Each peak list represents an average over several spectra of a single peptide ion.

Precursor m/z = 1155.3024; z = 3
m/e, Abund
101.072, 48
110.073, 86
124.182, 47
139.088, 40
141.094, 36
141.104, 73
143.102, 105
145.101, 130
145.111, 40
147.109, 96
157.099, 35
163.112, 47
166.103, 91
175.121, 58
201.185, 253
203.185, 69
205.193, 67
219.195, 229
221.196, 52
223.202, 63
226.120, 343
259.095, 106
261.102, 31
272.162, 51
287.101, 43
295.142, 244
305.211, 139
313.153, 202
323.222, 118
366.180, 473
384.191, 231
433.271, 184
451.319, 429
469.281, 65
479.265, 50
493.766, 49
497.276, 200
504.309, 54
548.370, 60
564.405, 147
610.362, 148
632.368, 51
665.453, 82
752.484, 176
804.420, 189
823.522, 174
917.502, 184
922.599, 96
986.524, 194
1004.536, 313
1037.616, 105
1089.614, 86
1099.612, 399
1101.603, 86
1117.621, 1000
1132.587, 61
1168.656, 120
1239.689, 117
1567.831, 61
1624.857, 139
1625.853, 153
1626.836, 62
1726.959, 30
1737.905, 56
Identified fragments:
imm. Q: 101.07
int(PQ): 226.12
int(SAL): 272.16
int(GGGD): 287.10
int(PQS-H2O): 295.14
intact tag: 305.21
int(PQS): 313.15
int(PQSA): 384.19
b1: 433.27
y1: 451.32
int(PQSAL): 497.28
b2: 504.31
y2: 564.41
int(PQSALI): 610.36
b3: 632.37
y3: 665.45
y4: 752.48
b5: 804.42
y5: 823.52
b6: 917.50
y6: 922.60
b7-H2O: 986.52
b7: 1004.54
y7: 1037.62
a8: 1089.61
b8-H2O: 1099.61
b8: 1117.62
y8: 1168.66
y9: 1239.69
y13: 1567.83
y14: 1624.86
y14 13C: 1625.85
y14 13C2: 1626.84
b14: 1726.96
Rank 1: (+304.21)-QAQGDISIPQSALIIGGGDVAMDVASTLK(+304.21)
Chance of being right: 99%
Runners-up: n/a
Monoisotopic mass: 3462.8853 Da
Intensity explained: 69%
Order taken from the database: G4-D5, P9-I14, G17-V20

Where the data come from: Origin (species): Escherichia coli. Note that fragmentation was by HCD.